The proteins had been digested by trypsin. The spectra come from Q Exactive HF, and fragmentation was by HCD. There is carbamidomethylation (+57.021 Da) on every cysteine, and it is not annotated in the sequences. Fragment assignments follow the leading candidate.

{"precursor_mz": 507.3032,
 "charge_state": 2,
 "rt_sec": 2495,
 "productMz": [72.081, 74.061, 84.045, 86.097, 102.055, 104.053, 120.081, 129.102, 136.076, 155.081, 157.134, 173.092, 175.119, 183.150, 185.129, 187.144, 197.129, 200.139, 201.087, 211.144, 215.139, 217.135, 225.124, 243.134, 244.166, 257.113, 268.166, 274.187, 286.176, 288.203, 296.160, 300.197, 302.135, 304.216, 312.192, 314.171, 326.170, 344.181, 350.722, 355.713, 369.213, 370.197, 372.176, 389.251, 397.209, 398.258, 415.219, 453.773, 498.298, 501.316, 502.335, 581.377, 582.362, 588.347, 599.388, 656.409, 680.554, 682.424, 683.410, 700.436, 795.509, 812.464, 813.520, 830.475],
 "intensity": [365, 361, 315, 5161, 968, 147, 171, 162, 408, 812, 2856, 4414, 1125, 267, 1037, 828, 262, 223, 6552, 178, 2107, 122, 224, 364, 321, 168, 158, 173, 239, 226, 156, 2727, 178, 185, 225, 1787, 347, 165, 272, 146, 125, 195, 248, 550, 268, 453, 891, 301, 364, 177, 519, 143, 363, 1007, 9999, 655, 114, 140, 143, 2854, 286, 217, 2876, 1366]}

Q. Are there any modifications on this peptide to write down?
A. No, there is none to report.

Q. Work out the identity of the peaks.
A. y1 +R 175.119; y2 +L 288.203; y3 +T 389.251; y4 +L 502.335; y5 +P 599.388; y5^2 300.197; y6 +T 700.436; y6^2 350.722; y7 +L 813.520; b2 +AE 201.087; b3 +L 314.171; b4 +T 415.219; y5-H2O 581.377; y5-NH3 582.362; y6-H2O 682.424; y6-NH3 683.410; y7-H2O 795.509; y7-H2O^2 398.258; b3-H2O 296.160; b4-H2O 397.209; a2 173.092; a3 286.176; precursor-H2O^2 498.298; internal PL-CO 183.150; internal LT-CO 187.144; internal LT-H2O 197.129; internal PL 211.144; internal LT 215.139; internal EL-H2O 225.124; internal EL 243.134; internal LTP 312.192; internal ELT-H2O 326.170; internal ELT 344.181; immonium T 74.061; immonium E-H2O 84.045; immonium L/I 86.097; immonium E 102.055

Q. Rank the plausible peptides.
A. AELTPLTLR - 0.99

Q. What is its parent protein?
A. Isoleucine--tRNA ligase (ileS, P73505), residues 118 to 126.

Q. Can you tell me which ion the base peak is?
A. Peak m/z 599.388 -> y5: the last 5 residues (PLTLR), charge 1+.